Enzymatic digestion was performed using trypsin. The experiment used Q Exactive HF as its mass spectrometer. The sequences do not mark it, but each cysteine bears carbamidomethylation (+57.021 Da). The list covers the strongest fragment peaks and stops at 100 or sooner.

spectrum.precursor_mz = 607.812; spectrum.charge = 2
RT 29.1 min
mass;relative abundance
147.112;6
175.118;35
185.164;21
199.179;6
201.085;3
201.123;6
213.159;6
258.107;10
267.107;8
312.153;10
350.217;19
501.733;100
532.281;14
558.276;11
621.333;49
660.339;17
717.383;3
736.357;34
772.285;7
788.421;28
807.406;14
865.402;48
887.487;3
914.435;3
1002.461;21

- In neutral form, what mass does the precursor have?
  1213.609 Da; that is (m/z − 1.00728) times 2.

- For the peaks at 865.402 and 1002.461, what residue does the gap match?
  A residue mass of 137.059, that of histidine (H), matches the observed gap of 137.059.

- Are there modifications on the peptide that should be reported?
  Yes. What should be reported: deamidation on N5.

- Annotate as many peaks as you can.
  175.118 y_1, 621.333 y_5, 736.357 y_6, 865.402 y_7, 1002.461 y_8, 501.733 y_8++, 558.276 y_9++, 213.159 b_2, 350.217 b_3, 185.164 a_2, 267.107 int HE

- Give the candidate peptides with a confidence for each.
  VLHEN(+0.98)FGIER 99%

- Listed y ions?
  y1, y5, y6, y7, y8 and y9.